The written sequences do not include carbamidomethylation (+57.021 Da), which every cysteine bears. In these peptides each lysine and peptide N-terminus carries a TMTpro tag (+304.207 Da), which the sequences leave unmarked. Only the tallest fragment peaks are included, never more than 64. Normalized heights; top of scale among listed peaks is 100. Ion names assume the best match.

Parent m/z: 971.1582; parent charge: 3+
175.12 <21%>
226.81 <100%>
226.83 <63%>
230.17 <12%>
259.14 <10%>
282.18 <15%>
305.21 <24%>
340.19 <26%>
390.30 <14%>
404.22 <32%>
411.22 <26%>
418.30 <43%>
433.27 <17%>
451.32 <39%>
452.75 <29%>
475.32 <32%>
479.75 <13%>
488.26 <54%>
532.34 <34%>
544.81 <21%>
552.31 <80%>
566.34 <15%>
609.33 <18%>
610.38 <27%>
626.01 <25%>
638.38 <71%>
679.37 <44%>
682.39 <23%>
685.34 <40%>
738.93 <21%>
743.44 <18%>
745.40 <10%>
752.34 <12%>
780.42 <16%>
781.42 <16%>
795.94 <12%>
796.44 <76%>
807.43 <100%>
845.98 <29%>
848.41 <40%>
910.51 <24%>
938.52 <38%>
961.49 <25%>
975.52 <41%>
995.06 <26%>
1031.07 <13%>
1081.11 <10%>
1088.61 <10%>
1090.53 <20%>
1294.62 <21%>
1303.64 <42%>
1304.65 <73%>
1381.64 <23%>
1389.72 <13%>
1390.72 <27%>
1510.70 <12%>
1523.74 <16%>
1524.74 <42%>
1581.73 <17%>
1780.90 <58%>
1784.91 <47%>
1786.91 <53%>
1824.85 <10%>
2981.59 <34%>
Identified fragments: [(175.12, "y1"), (282.18, "PAI internal"), (305.21, "whole tag"), (411.22, "PAIE internal"), (433.27, "b1"), (532.34, "b2"), (679.37, "b3"), (685.34, "y5"), (743.44, "b4-64"), (807.43, "b4"), (848.41, "y6"), (961.49, "y7"), (975.52, "b6"), (1088.61, "b7"), (1090.53, "y8"), (1294.62, "y10"), (1381.64, "y11"), (1510.70, "y12"), (1581.73, "y13")]
Rank 1: QVM(ox)QPAIELAESGFEIYPEFHR [secure]
Molecular formula: C126[13C]7H200N30[15N]2O39S
Calculated monoisotopic mass: 2910.4547 Da
Error: -0.7 ppm
Backbone bonds with an ion: 15 of 21
Source protein: Glutathione hydrolase proenzyme (ggt, Q6MHR2)
Residues: 166-187
Stretches of unproven order: P5-A6, E8-L9, G13-F14, P18-H21

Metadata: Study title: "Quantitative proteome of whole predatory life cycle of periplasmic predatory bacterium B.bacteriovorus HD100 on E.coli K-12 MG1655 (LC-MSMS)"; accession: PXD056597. Species sampled: Bdellovibrio bacteriovorus HD100. The sample: strain: HD100 and K-12 MG1655; material: cell pellet; genotype: wild type; medium: Ca/HEPES buffer. Digestion protease: trypsin. Instrument used: Orbitrap Fusion Lumos.